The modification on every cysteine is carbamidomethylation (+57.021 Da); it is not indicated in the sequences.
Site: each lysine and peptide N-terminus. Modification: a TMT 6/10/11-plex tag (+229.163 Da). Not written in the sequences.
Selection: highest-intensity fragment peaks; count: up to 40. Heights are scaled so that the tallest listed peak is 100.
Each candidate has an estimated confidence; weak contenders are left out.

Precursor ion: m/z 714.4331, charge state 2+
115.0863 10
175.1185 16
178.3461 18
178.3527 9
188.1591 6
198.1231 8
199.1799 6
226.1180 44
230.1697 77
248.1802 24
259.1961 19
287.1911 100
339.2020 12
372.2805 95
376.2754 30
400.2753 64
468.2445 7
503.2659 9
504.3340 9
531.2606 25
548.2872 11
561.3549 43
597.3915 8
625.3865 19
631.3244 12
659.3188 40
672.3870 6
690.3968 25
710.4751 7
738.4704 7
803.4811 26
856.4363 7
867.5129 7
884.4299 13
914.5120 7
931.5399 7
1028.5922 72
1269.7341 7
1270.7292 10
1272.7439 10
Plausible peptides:
- GIPQLEGQK | 99%
Modified residues: only the fixed ones
Molecular formula: C58[13C]8H112N14[15N]2O18
Bonds covered: 8 of 8
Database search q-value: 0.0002
Residues the ladder does not order: none
Peak labels: 376.2754: y1, 504.3340: y2, 561.3549: y3, 690.3968: y4, 803.4811: y5, 931.5399: y6, 1028.5922: y7, 287.1911: b1, 400.2753: b2, 625.3865: b4, 738.4704: b5, 867.5129: b6, 672.3870: y4-18, 914.5120: y6-17, 259.1961: a1, 372.2805: a2, 597.3915: a4, 710.4751: a5, 198.1231: internal PQ-28, 226.1180: internal PQ, 339.2020: internal IPQ, 468.2445: internal PQLE, 230.1697: intact tag

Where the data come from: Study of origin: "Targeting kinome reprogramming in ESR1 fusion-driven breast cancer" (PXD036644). The study covers Homo sapiens and Mus musculus. Sample details: material: patient-derived xenograft tumor; clinical group: ER-positive breast cancer; fraction: 05. Proteins were subjected to digestion with trypsin. Tandem mass spectra were obtained on LTQ Orbitrap by means of HCD fragmentation.